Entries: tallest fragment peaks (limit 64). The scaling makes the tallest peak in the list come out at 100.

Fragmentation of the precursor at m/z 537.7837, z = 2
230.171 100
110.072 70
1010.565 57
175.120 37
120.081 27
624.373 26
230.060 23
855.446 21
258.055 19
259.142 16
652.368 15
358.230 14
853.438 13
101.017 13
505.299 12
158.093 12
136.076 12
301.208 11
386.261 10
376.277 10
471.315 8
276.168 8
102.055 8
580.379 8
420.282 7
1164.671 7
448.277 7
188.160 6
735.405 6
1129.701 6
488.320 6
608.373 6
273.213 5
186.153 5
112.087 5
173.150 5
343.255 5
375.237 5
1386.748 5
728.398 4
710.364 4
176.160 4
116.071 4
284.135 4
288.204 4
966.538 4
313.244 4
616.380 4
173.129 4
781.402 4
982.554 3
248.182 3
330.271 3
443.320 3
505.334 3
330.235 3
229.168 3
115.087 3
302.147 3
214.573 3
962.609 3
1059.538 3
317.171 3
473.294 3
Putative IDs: {"[TMT6plex]-AFGFM[Oxidation]TR": "confident"}
PTMs: a TMT 6/10/11-plex tag on the N-terminus and oxidation on M5; Monoisotopic mass: 1073.5531 Da; Mass error: -0.2 ppm; Backbone bonds with an ion: 6 of 6; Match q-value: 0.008; Residues whose order the peaks leave open: none
Interpreted peaks:
230.171 100 tag ion
110.072 70 ?
1010.565 57 ?
175.120 37 y1
120.081 27 immonium F
624.373 26 a4
230.060 23 ?
855.446 21 ?
258.055 19 ?
259.142 16 y2-NH3
652.368 15 b4
358.230 14 ?
853.438 13 ?
101.017 13 ?
505.299 12 b3
158.093 12 y1-NH3
136.076 12 ?
301.208 11 b1
386.261 10 ?
376.277 10 ?
471.315 8 ?
276.168 8 y2
102.055 8 ?
580.379 8 ?
420.282 7 a2
1164.671 7 ?
448.277 7 b2
188.160 6 ?
735.405 6 b5-CH4SO
1129.701 6 ?
488.320 6 ?
608.373 6 ?
273.213 5 a1
186.153 5 ?
112.087 5 immonium R-NH3
173.150 5 ?
343.255 5 ?
375.237 5 ?
1386.748 5 ?
728.398 4 ?
710.364 4 y6-CH4SO
176.160 4 ?
116.071 4 ?
284.135 4 ?
288.204 4 ?
966.538 4 ?
313.244 4 ?
616.380 4 ?
173.129 4 ?
781.402 4 ?
982.554 3 ?
248.182 3 ?
330.271 3 ?
443.320 3 ?
505.334 3 ?
330.235 3 ?
229.168 3 ?
115.087 3 ?
302.147 3 ?
214.573 3 ?
962.609 3 ?
1059.538 3 ?
317.171 3 ?
473.294 3 ?

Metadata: The biological material was derived from Homo sapiens. Experimental condition: strain: iPSC line with NKX2-1 GFP and SFTPC tdTomato reporters; material: iPSC-derived alveolar epithelial type 2 cells; genotype: doxycycline-inducible KRAS G12D in AAVS1; extract: whole proteome; tmt mix: doxycycline vs vehicle. Enzymatic digestion was performed using trypsin. Instrument | Q Exactive HF-X. Multiply charged fragments may be listed at their singly charged m/z, since the data were charge-deconvoluted.